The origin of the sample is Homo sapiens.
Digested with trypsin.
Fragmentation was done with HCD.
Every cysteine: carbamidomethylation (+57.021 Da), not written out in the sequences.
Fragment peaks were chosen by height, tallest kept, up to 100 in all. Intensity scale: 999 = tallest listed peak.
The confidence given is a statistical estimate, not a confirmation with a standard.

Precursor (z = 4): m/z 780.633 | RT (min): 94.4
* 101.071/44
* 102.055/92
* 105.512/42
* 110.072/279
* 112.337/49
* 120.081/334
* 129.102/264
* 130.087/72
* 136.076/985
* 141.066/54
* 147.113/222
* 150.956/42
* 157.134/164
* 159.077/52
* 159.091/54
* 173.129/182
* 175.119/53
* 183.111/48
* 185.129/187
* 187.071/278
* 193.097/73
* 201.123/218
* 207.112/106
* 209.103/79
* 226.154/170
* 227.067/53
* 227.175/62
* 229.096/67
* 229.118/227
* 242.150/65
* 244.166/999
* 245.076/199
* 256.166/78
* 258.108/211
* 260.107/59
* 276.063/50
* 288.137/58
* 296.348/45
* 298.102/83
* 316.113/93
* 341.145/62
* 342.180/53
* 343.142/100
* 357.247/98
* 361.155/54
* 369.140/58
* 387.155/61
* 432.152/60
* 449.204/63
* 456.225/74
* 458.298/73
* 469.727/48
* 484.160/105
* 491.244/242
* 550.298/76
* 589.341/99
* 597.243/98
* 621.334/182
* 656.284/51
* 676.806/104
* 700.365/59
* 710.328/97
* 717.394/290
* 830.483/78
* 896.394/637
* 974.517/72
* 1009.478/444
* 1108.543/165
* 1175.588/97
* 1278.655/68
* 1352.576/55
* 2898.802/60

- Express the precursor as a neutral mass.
  The expression (m/z − 1.00728) × 4 evaluates to 3118.503 Da.

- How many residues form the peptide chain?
  Residues: 28.

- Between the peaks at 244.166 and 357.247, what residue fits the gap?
  Subtraction gives 113.081, which matches the residue mass of leucine or isoleucine (L/I) (113.084).

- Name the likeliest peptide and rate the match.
  1) ADIIHACDIVEDAAIAYGYNNIQMTLPK	very strong, 99%

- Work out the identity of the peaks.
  [(147.113, "y1 +K"), (244.166, "y2 +P"), (357.247, "y3 +L"), (458.298, "y4 +T"), (589.341, "y5 +M"), (717.394, "y6 +Q"), (830.483, "y7 +I"), (1278.655, "y11"), (187.071, "b2 +AD"), (550.298, "b5 +IIH"), (621.334, "b6 +A"), (896.394, "b8 +CD"), (1009.478, "b9 +I"), (1108.543, "b10 +V"), (676.806, "b12^2 +ED"), (129.102, "y1-18"), (130.087, "y1-17"), (226.154, "y2-18"), (700.365, "y6-17"), (159.077, "a2"), (157.134, "internal-AI-28"), (185.129, "internal-AI"), (201.123, "internal-DI-28"), (209.103, "internal-HA"), (227.067, "internal-ED-18"), (227.175, "internal-II"), (229.118, "internal-DI"), (242.150, "internal-IQ"), (245.076, "internal-ED"), (256.166, "internal-AAI"), (258.108, "internal-DAA"), (260.107, "internal-QM"), (276.063, "internal-CD"), (298.102, "internal-EDA-18"), (316.113, "internal-EDA"), (343.142, "internal-QMT-18"), (361.155, "internal-QMT"), (484.160, "internal-HACD"), (101.071, "immonium Q"), (102.055, "immonium E"), (110.072, "immonium H"), (136.076, "immonium Y")]